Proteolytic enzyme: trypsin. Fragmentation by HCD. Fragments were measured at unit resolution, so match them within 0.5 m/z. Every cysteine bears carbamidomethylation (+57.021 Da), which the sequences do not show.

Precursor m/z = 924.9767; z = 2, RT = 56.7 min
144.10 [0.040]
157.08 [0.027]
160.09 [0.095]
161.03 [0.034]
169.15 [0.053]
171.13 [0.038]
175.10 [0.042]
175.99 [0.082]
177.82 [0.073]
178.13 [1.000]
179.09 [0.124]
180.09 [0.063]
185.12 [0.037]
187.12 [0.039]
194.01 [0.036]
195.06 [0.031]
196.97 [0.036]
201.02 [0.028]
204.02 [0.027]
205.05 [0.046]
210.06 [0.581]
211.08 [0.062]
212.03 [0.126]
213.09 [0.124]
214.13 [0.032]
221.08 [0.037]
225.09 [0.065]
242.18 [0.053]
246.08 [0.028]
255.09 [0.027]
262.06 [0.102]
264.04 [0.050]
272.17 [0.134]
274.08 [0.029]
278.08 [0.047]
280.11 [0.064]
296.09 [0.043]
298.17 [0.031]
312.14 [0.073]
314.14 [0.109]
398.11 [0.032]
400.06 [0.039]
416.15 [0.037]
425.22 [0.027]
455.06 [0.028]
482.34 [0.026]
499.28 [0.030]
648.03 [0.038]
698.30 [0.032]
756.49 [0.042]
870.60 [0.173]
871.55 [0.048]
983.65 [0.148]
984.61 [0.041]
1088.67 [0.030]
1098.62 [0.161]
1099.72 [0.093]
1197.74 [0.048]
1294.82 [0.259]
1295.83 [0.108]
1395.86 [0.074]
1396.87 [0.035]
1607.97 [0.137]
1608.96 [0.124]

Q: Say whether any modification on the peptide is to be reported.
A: No, none.

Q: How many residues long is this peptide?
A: Residue count: 16.

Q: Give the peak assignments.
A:
| m/z | ion |
|---|---|
| 175.10 | y1 |
| 272.17 | y2 |
| 499.28 | y4 |
| 756.49 | y6 |
| 870.60 | y7 |
| 983.65 | y8 |
| 1098.62 | y9 |
| 1197.74 | y10 |
| 1294.82 | y11 |
| 648.03 | y11 2+ |
| 1395.86 | y12 |
| 1607.97 | y14 |
| 242.18 | b2 |
| 482.34 | y4-NH3 |
| 871.55 | y7 isotope |
| 984.61 | y8 isotope |
| 1099.72 | y9 isotope |
| 1295.83 | y11 isotope |
| 1396.87 | y12 isotope |
| 1608.96 | y14 isotope |

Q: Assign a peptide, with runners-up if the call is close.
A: LQPDTPVDINQENIPR
Confidence: near certain, 99%

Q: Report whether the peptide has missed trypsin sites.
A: No site was missed.